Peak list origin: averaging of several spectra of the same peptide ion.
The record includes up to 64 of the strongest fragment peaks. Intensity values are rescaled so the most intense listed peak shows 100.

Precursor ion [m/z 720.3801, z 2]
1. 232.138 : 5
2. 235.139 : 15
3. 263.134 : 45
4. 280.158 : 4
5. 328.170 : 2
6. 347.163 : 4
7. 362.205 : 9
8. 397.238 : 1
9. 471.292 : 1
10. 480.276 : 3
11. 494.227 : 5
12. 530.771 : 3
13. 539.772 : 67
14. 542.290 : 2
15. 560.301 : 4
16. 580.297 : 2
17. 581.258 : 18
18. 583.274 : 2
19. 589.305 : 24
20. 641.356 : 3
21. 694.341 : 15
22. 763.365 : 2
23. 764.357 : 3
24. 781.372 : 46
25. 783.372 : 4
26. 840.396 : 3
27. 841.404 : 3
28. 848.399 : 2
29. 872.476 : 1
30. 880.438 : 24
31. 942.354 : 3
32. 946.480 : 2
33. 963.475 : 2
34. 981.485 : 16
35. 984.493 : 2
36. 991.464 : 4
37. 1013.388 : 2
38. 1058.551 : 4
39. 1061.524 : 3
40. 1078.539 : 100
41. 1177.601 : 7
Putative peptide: VYVPTVSLSFDGR [99%]
Mods: none
Intensity explained: 90%
Residues the ladder does not order: V1-Y2, G12-R13
Fragment annotation:
232.138 → y2
235.139 → a2
263.134 → b2
347.163 → y3
362.205 → b3
397.238 → internal VPTV
494.227 → y4
530.771 → y10-H2O^2
539.772 → y10^2
542.290 → b5-H2O
560.301 → b5
580.297 → y11-H2O^2
581.258 → y5
589.305 → y11^2
641.356 → b6-H2O
694.341 → y6
763.365 → y7-H2O
781.372 → y7
880.438 → y8
963.475 → y9-H2O
981.485 → y9
1078.539 → y10
1177.601 → y11

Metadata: The sample was sourced from Zea mays. Frag. method: CID.